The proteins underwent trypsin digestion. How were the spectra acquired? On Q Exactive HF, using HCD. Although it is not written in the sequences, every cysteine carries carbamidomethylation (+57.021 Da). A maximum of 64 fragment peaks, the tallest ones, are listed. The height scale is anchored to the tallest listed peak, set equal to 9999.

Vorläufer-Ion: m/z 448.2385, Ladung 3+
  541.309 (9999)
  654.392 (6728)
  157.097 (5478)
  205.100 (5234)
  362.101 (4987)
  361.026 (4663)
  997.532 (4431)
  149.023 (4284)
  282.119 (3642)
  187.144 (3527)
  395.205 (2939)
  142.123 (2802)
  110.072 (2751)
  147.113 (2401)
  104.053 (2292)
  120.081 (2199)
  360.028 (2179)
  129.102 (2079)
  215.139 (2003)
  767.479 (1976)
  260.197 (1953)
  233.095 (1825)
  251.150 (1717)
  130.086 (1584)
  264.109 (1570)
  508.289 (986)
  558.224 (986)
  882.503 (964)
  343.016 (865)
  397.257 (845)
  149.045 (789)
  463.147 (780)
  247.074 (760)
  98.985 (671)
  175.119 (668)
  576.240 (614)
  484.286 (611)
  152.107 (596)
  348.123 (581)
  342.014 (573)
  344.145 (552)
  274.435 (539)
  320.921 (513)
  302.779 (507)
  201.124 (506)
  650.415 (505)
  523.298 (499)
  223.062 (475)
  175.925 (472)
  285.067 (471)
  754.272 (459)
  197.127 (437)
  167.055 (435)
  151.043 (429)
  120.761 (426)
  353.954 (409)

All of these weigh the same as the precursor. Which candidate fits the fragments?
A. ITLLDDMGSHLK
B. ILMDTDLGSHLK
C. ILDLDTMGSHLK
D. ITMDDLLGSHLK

Candidate D. Counting the matched b and y ions gives 6 for A, 6 for B, 5 for C and 11 for D.

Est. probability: 99%
Ion assignments: y1 (147.113), y2 (260.197), y3 (397.257), y4 (484.286), y5 (541.309), y6 (654.392), y7 (767.479), y8 (882.503), y9 (997.532), b2 (215.139), b5 (576.240), y1-H2O (129.102), y1-NH3 (130.086), y5-H2O (523.298), b2-H2O (197.127), b5-H2O (558.224), a2 (187.144), int. TM-CO (205.100), int. TM (233.095), int. MD (247.074), int. HL (251.150), int. GSH-H2O (264.109), int. GSH (282.119), int. DDL (344.145), int. TMD (348.123), int. MDD (362.101), int. LGSH (395.205), int. TMDD (463.147), immonium M (104.053), immonium H (110.072)